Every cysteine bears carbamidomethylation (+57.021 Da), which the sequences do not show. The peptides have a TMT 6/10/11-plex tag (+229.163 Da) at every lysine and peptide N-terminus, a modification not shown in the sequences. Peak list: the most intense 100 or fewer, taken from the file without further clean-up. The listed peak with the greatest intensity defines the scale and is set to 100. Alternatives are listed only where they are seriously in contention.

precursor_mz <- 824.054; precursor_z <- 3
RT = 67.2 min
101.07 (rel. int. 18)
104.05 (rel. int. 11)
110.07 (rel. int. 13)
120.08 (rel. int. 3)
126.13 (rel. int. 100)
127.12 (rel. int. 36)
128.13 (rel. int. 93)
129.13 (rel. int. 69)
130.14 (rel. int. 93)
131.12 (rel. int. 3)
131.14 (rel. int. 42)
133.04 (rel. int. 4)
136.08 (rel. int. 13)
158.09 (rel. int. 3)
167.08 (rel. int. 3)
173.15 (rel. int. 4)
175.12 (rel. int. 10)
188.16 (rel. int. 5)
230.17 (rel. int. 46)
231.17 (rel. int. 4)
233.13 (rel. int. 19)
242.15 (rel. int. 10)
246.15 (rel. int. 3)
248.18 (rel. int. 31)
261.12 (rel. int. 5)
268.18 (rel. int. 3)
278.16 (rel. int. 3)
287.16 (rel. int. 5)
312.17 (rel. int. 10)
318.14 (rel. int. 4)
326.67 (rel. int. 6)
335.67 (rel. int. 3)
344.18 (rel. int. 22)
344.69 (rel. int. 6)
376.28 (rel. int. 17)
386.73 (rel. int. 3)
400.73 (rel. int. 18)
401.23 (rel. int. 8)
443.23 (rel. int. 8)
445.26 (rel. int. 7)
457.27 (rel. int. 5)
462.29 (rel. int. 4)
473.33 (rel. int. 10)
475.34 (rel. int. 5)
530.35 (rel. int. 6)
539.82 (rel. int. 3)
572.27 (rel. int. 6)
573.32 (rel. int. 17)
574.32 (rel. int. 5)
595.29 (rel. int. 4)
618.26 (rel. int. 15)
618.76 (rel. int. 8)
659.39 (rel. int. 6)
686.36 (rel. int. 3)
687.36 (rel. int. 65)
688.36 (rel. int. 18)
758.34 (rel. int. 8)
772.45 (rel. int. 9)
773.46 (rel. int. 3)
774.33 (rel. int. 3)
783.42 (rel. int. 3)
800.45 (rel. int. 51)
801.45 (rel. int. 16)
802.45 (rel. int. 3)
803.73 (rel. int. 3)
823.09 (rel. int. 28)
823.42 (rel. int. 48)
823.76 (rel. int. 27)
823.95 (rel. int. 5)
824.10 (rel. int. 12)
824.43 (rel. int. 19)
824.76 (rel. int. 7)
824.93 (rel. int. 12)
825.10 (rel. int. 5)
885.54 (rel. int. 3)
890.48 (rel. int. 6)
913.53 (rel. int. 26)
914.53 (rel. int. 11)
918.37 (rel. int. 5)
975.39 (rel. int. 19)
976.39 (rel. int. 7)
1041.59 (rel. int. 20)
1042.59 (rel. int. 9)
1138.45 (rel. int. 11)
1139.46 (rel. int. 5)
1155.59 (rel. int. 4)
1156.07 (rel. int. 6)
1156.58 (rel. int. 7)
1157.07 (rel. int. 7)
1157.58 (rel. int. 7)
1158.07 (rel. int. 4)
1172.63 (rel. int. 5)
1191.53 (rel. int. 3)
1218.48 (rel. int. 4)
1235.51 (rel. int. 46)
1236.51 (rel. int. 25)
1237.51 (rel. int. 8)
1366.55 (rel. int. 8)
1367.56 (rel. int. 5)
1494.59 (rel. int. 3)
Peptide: NTQNLLQMPYGCGEQNM[Oxidation]AR
Certainty: 0.99
Close rivals: -
Mods: oxidation on M17
Formula: C98[13C]4H165N30[15N]O34S3
Calculated monoisotopic mass: 2469.1402 Da
Matched intensity: 56%
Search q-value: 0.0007
From protein: Alpha-2-macroglobulin (A2M, Q7SIH1)
Protein positions: 998-1016
Precursor neutral mass: 2469.140 Da
Assignments: immonium Q 101.07, immonium M 104.05, tag reporter 126.13, tag reporter 127.12, tag reporter 128.13, tag reporter 129.13, tag reporter 130.14, tag reporter 131.14, immonium C(cam) 133.04, immonium Y 136.08, y1-NH3 158.09, y1 175.12, whole tag 230.17, whole tag M+1 231.17, y2 246.15, PYG internal 318.14, y4-CH4SO 443.23, b2 445.26, b3 573.32, b3 M+1 574.32, b4 687.36, b4 M+1 688.36, a5 772.45, a5 M+1 773.46, b5-NH3 783.42, b5 800.45, b5 M+1 801.45, b5 M+2 802.45, a6 885.54, b6 913.53, b6 M+1 914.53, b7 1041.59, b7 M+1 1042.59, b8 1172.63

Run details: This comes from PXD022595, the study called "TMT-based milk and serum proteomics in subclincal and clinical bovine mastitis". organism=Bos taurus. Experimental condition: material: serum. The protein sample was treated with trypsin for digestion. Data were collected on Q Exactive.